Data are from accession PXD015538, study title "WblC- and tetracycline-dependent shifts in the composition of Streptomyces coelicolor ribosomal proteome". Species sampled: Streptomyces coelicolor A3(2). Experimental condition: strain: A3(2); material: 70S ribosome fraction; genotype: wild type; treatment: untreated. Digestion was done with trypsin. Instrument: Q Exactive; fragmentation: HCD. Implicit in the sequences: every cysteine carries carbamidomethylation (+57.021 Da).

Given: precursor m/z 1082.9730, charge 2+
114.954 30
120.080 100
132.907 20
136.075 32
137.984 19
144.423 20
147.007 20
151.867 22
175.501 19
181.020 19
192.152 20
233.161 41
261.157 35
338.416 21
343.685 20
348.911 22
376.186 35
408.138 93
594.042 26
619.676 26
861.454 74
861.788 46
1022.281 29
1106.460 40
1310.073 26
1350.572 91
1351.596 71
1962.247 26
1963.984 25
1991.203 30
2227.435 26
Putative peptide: FLDEYFPFPSPYERGADD
Estimated confidence: 60%
Also possible: another sequence or form (confidence 40%)
Observed mass: 2163.931 Da
Ion assignments:
114.954 30 unassigned
120.080 100 imm(F)
132.907 20 unassigned
136.075 32 imm(Y)
137.984 19 unassigned
144.423 20 unassigned
147.007 20 unassigned
151.867 22 unassigned
175.501 19 unassigned
181.020 19 unassigned
192.152 20 unassigned
233.161 41 a2+
261.157 35 b2+
338.416 21 unassigned
343.685 20 unassigned
348.911 22 unassigned
376.186 35 b3+
408.138 93 int DEY
594.042 26 unassigned
619.676 26 unassigned
861.454 74 unassigned
861.788 46 unassigned
1022.281 29 unassigned
1106.460 40 y10+
1310.073 26 unassigned
1350.572 91 y12+
1351.596 71 unassigned
1962.247 26 unassigned
1963.984 25 unassigned
1991.203 30 unassigned
2227.435 26 unassigned